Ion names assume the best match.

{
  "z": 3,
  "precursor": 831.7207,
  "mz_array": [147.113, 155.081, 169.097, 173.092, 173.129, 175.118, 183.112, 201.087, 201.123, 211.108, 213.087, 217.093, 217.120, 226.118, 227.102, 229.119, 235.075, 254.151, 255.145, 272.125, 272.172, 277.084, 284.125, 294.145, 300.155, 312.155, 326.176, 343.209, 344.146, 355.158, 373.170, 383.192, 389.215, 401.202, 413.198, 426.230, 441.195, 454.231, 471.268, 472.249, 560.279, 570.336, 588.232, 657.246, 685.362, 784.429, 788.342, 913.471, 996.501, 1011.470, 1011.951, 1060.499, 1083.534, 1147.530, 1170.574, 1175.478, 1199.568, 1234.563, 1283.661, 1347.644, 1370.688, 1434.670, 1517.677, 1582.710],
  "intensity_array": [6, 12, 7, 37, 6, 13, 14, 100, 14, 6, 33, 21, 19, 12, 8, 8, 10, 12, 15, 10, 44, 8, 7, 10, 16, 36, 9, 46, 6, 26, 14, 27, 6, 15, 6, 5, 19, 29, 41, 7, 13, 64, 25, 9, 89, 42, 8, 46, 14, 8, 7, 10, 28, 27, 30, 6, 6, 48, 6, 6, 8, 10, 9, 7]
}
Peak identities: 175.118 y1 +R | 272.172 y2 +P | 343.209 y3 +A | 471.268 y4 +Q | 570.336 y5 +V | 685.362 y6 +D | 784.429 y7 +V | 913.471 y8 +E | 1060.499 y9 +M[Oxidation] | 1147.530 y10 +S | 1234.563 y11 +S | 1347.644 y12 +L | 1434.670 y13 +S | 1011.470 y18²⁺ | 201.087 b2 +AE | 300.155 b3 +V | 401.202 b4 +T | 255.145 y2-NH3 | 326.176 y3-NH3 | 1083.534 y10-CH4SO | 1170.574 y11-CH4SO | 1283.661 y12-CH4SO | 1370.688 y13-CH4SO | 383.192 b4-H2O | 454.231 b5-H2O | 173.092 a2 | 169.097 internal-AP | 173.129 internal-VT-CO | 183.112 internal-VT-H2O | 201.123 internal-VT | 211.108 internal-EV-H2O | 213.087 internal-PD | 229.119 internal-EV | 235.075 internal-M[Oxidation]S | 277.084 internal-EM[Oxidation] | 284.125 internal-APD | 312.155 internal-PDV | 344.146 internal-DVE | 441.195 internal-PDVE | 588.232 internal-PDVEM[Oxidation]
Best match: AEVTAPDVEM[Oxidation]SLSSM[Oxidation]EVDVQAPR, firm, 99%
Formula: C102H169N27O41S2
Calculated mass: 2492.1411 Da
Share of listed intensity explained: 80%
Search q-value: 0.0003
From protein: Protein AHNAK2 (AHNAK2, Q8IVF2)
Taxon: Homo sapiens
Measured neutral mass: 2492.140 Da
Residues the ladder does not order: A1-E2, P6-M10

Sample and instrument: The biological material was derived from Homo sapiens. The sample: material: cells; extract: streptavidin pull-down of biotinylated proteins. The proteins had been digested by trypsin. Acquisition instrument: Q Exactive HF. Processing: isotope clusters collapsed and converted to charge 1; other peaks left as measured.